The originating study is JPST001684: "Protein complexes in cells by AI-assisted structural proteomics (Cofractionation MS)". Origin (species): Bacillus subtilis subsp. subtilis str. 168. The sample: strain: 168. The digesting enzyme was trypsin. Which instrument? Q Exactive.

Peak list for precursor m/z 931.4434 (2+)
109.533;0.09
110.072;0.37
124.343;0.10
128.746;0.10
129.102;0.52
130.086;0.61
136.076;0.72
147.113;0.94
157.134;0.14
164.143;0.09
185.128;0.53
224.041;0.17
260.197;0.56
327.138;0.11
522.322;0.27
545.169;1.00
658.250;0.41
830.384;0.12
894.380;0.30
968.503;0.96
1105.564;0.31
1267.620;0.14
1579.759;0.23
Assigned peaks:
m/z 110.072: H immonium
m/z 129.102: y1-H2O
m/z 130.086: y1-NH3
m/z 136.076: Y immonium
m/z 147.113: y1
m/z 260.197: y2
m/z 522.322: y4
m/z 545.169: b5
m/z 658.250: b6
m/z 830.384: b8-CH4SO
m/z 894.380: b8
m/z 968.503: y8
m/z 1105.564: y9
First choice: [-17.0265]-QM[+15.9949]DNGLVHPAYDYVLK [0.90]
Monoisotopic mass: 1860.8716 Da
Mass error: +0.3 ppm
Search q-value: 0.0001
From protein: Glycine--tRNA ligase alpha subunit (glyQ, P54380)